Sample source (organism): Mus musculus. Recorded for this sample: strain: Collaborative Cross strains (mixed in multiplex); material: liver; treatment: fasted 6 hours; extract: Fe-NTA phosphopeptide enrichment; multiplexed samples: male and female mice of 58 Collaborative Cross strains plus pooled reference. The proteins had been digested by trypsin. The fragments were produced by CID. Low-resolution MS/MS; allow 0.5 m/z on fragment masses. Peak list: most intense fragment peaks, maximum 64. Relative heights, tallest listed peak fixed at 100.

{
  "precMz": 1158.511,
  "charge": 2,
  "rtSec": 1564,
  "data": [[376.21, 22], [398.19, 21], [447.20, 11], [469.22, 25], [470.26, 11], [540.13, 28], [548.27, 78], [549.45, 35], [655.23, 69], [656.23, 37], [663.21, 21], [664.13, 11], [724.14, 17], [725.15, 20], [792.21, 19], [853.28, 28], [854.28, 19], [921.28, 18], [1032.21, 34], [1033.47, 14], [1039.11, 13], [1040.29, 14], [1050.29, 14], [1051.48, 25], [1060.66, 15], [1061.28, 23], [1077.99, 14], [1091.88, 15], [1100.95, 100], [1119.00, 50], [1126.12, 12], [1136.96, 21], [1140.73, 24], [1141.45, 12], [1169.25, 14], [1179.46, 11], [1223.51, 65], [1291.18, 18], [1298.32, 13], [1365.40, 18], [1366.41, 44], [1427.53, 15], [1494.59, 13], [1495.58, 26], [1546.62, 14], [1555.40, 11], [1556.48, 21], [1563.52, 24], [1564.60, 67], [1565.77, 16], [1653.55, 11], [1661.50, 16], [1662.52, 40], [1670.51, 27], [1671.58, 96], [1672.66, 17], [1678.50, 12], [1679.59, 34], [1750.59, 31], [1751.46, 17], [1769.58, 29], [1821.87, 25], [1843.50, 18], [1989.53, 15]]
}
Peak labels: 376.21 y1+; 447.20 y2+; 548.27 y3+; 663.21 y4+; 792.21 y5+; 921.28 y6+; 1050.29 y7+; 1179.46 y8+; 1365.40 y10+; 1494.59 y11+; 1661.50 y12+; 1989.53 y16+; 398.19 b2+; 469.22 b3+; 540.13 b4+; 655.23 b5+; 1653.55 b13+; 1033.47 y7-NH3+; 1563.52 y12-H3PO4+; 1678.50 y13-H3PO4+; 724.14 b6-H3PO4+; 853.28 b7-H3PO4+; 1555.40 b13-H3PO4+; 1670.51 b14-H3PO4+; 1750.59 b14-H2O+; 549.45 y3+ iso1; 656.23 b5+ iso1; 664.13 y4+ iso1; 854.28 b7-H3PO4+ iso1; 1751.46 b14-H2O+ iso1
Peptide call: (tmt)-PAAADS(ph)EGEEEEEDTAK(tmt)
Confidence: 0.99
Close rivals: none found
Modifications: a TMT 6/10/11-plex tag on the N-terminus, phosphorylation on S6 and a TMT 6/10/11-plex tag on K17; Chemical formula: C86[13C]8H149N20[15N]2O43P; Calculated monoisotopic mass: 2315.0096 Da; Bond coverage: 15 of 16; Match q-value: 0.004; Protein match: ATP-binding cassette sub-family F member 1 (Abcf1, Q6P542); Location: 189-205; Protein's organism: Mus musculus; Order not shown by the fragments: G8-E9